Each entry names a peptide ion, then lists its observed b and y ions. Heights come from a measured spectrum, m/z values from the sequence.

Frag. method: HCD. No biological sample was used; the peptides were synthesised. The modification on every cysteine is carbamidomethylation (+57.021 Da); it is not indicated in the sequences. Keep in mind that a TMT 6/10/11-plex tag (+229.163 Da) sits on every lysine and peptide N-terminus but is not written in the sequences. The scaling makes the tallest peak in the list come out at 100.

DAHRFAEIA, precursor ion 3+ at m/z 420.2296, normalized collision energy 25
203.139 2 y2
345.197 3 b1
355.201 1 b4(2+)
464.254 4 b6(2+)
528.775 100 b7(2+)
585.317 23 b8(2+)

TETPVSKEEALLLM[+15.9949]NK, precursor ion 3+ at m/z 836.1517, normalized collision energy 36
331.218 22 b1
376.276 41 y1
432.265 11 y5(2+)
460.260 52 b2
490.319 37 y2
561.308 48 b3
601.363 19 b7(2+)
637.354 15 y3
665.885 30 b8(2+)
730.406 67 b9(2+)
750.438 19 y4
757.429 19 b5
765.924 74 b10(2+)
822.466 100 b11(2+)
863.522 11 y5
875.513 4 y11(2+)
879.008 85 b12(2+)
935.551 41 b13(2+)
973.573 11 y13(2+)
976.606 7 y6
1024.097 4 y14(2+)
1047.643 11 y7
1066.090 4 b15(2+)
1176.686 33 y8
1305.729 4 y9
1459.804 4 b9
1530.842 4 b10

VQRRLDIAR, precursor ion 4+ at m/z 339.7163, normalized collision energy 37
175.119 100 y1
246.156 94 y2
257.171 9 b4(3+)
307.203 11 b3(2+)
329.239 26 b1
333.208 40 b6(3+)
343.209 5 y8(3+)
359.240 68 y3
372.230 6 y6(2+)
385.253 2 b4(2+)
457.297 13 b2
474.267 24 y4
499.309 8 b6(2+)
514.310 3 y8(2+)
587.351 14 y5
613.398 9 b3

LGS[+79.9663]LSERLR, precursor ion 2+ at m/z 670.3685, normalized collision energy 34
175.119 86 y1
288.203 49 y2
343.254 100 b1
400.276 71 b2
444.304 54 y3
573.347 9 y4
660.379 17 y5
773.463 17 y6

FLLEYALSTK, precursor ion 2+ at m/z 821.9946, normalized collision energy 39
376.276 40 y1
377.239 100 b1
477.323 31 y2
490.323 91 b2
564.355 59 y3
603.407 55 b3
677.440 39 y4
732.449 82 b4
748.477 41 y5
895.513 42 b5
911.540 42 y6
966.550 50 b6
1040.583 30 y7
1079.634 24 b7
1153.667 28 y8
1166.666 9 b8
1266.751 20 y9
1267.714 2 b9

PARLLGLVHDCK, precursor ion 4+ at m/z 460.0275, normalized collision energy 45
268.657 2 y2(2+)
277.684 31 b3(2+)
327.223 2 b1
334.226 7 b4(2+)
376.276 74 y1
390.768 11 b5(2+)
394.700 18 y4(2+)
396.259 2 b9(3+)
398.260 24 b2
419.279 100 b6(2+)
434.601 2 b10(3+)
475.821 69 b7(2+)
525.355 15 b8(2+)
536.306 82 y2
554.361 6 b3
593.885 2 b9(2+)
651.333 54 y3
667.445 2 b4
780.529 4 b5
788.392 11 y4
837.551 37 b6
950.635 25 b7
1049.703 3 b8

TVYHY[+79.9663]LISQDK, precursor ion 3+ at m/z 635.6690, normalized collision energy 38
331.218 2 b1
365.708 57 b4(2+)
376.276 26 y1
430.286 9 b2
487.223 100 b5(2+)
491.303 14 y2
543.765 27 b6(2+)
593.350 40 b3
600.307 2 b7(2+)
619.361 11 y3
706.393 37 y4
730.409 11 b4
819.477 12 y5
932.561 5 y6
973.438 2 b5
1086.522 1 b6
1175.591 1 y7

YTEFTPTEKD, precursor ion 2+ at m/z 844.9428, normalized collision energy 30
393.234 52 b1
409.727 2 y5(2+)
491.303 33 y2
494.281 20 b2
620.345 8 y3
623.324 45 b3
721.393 5 y4
770.392 41 b4
778.424 62 b9(2+)
818.446 100 y5
871.440 62 b5
919.493 27 y6
1066.562 24 y7
1069.540 4 b7
1195.604 11 y8
1198.583 11 b8
1296.652 23 y9

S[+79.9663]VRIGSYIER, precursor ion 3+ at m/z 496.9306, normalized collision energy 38
175.119 100 y1
290.658 3 y4(2+)
304.162 11 y2
326.673 64 b3(2+)
383.215 4 b4(2+)
397.169 20 b1
411.725 3 b5(2+)
417.246 18 y3
419.227 1 y7(2+)
455.241 6 b6(2+)
497.277 62 y8(2+)
536.773 9 b7(2+)
546.812 37 y9(2+)
580.309 11 y4
593.315 5 b8(2+)
657.836 3 b9(2+)
667.341 9 y5
724.362 30 y6
837.446 21 y7

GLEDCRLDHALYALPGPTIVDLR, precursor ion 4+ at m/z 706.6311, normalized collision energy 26
175.119 1 y1
288.203 22 y2
403.230 1 y3
407.245 13 y7(2+)
442.554 4 b9(3+)
466.233 18 b10(3+)
484.282 73 y9(2+)
502.298 4 y4
503.928 23 b11(3+)
540.824 6 y10(2+)
558.282 46 b12(3+)
581.961 71 b13(3+)
594.798 4 b8(2+)
615.382 4 y5
619.656 8 b14(3+)
644.345 10 b4
663.327 5 b9(2+)
698.846 12 b10(2+)
716.430 3 y6
755.388 17 b11(2+)
813.483 13 y7
836.919 12 b12(2+)
846.444 1 y22(3+)
870.504 15 y8
872.438 58 b13(2+)
928.980 58 b14(2+)
967.557 100 y9
1006.017 4 b16(2+)
1080.641 3 y10
1151.678 1 y11
1188.588 1 b8

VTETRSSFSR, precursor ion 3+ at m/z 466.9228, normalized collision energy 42
175.119 84 y1
262.151 18 y2
329.239 60 b1
370.196 7 y6(2+)
408.742 13 b5(2+)
409.219 21 y3
420.720 100 y7(2+)
430.286 63 b2
452.258 13 b6(2+)
485.241 2 y8(2+)
495.775 20 b7(2+)
496.251 39 y4
535.765 19 y9(2+)
559.329 68 b3
569.309 9 b8(2+)
583.283 84 y5
612.825 14 b9(2+)
660.377 9 b4

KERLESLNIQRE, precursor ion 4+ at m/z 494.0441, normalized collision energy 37
148.060 8 y1
273.156 3 y4(2+)
291.529 13 b3(3+)
294.218 4 b1(2+)
304.162 11 y2
329.223 2 b4(3+)
358.739 12 b2(2+)
372.238 44 b5(3+)
401.248 39 b6(3+)
432.220 58 y3
436.790 7 b3(2+)
438.943 20 b7(3+)
476.957 100 b8(3+)
493.332 2 b4(2+)
514.652 13 b9(3+)
545.304 41 y4
557.338 15 b10(3+)
557.853 14 b5(2+)
601.369 34 b6(2+)
629.349 5 y10(2+)
657.911 21 b7(2+)
659.347 57 y5
714.932 81 b8(2+)
771.474 6 b9(2+)
772.431 11 y6
859.463 15 y7
988.506 4 y8
1101.590 3 y9